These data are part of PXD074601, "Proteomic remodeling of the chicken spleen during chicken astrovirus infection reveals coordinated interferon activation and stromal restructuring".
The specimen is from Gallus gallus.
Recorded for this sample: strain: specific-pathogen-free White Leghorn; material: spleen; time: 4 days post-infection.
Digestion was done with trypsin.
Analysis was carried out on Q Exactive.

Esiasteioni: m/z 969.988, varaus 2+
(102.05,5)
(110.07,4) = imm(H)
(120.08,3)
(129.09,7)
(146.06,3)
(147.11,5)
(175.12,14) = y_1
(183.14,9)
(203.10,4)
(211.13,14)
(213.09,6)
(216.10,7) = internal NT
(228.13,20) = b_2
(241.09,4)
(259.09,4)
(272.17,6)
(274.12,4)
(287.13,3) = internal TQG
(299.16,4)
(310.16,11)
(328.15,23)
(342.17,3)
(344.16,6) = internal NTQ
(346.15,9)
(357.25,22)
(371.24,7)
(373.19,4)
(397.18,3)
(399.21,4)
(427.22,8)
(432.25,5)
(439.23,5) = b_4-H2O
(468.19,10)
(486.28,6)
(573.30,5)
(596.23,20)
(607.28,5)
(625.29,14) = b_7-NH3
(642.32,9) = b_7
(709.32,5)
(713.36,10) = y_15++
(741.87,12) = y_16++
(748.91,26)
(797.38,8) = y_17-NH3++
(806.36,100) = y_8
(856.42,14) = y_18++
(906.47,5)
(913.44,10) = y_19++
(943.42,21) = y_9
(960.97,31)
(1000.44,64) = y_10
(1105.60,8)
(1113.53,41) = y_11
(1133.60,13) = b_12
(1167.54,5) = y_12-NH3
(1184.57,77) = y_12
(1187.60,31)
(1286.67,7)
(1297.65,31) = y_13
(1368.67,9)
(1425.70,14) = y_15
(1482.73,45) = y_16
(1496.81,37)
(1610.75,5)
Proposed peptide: INTQGGAIALGHPLGASGC(+45.99)R
Reliability: 99%
Mods: methylthio (MMTS) blocking on C19; Elemental formula: C80H135N27O25S2; Matched intensity: 58%; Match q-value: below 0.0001; Protein match: Acetyl-CoA acetyltransferase 2 (ACAT2, A0A8V0XH76); Location: 405-424; Species: Gallus gallus; Measured neutral mass: 1937.961 Da; Order taken from the database: T3-Q4, G6-A7, P13-C19